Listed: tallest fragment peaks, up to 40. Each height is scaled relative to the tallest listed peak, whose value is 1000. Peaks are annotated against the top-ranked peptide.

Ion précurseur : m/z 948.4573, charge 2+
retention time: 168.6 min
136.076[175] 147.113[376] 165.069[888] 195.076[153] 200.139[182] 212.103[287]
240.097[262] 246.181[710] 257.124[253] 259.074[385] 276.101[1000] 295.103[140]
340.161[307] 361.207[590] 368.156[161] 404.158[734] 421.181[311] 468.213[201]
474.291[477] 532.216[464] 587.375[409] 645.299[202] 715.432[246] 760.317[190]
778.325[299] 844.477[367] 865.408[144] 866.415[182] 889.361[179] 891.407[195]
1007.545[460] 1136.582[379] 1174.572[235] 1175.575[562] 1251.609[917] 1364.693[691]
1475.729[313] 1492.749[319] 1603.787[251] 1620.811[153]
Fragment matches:
y1 +K	147.113
y2 +V	246.181
y3 +D	361.207
y4 +L	474.291
y5 +L	587.375
y6 +Q	715.432
y7 +E	844.477
y8 +Y	1007.545
y9 +E	1136.582
y10 +D	1251.609
y11 +L	1364.693
y12 +Q	1492.749
y13 +Q	1620.811
b2 +M[+15.9949]Q	276.101
b3 +Q	404.158
b4 +Q	532.216
b5 +L	645.299
y12-NH3	1475.729
y13-NH3	1603.787
y14-NH3(2+)	866.415
b2-CH4SO	212.103
b2-NH3	259.074
b3-CH4SO	340.161
internal QQ	257.124
imm(Y)	136.076
Best match: M[+15.9949]QQQLDEYEQLLDVK
Probability correct: 99%
Mods: oxidation on M1
Precursor mass error: +1.0 ppm
Intensity explained: 72%
Bond coverage: 13 of 14
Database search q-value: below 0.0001
Protein match: Lamin-B1 isoform X1 (lmnb1, A0AC58GIK1)
Species: Danio rerio
Neutral mass: 1894.900 Da
Order taken from the database: M1-Q2

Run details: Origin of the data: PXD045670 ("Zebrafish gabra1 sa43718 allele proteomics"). The sample derives from Danio rerio. Conditions of this sample: material: whole brain homogenate. Proteins were subjected to digestion with trypsin. The spectra were recorded on Q Exactive.